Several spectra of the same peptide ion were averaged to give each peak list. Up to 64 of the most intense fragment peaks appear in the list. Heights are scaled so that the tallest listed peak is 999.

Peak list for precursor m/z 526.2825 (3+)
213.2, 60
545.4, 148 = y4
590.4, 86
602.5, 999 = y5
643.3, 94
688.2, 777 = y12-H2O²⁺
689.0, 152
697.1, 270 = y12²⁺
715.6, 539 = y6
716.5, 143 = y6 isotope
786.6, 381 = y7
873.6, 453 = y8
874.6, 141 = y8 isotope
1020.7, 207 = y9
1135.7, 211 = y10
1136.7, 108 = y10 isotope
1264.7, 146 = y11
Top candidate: LAQEDFSALGEIRK (0.99)
PTMs: none | Intensity explained: 92% | Cleavages seen: 9 of 13 | Order not fixed by the main ion series: L1-A2, E11-K14

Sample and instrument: This sample is of Zea mays origin. The data were collected using HCD fragmentation. Expect fragment mass errors of up to 0.5 m/z.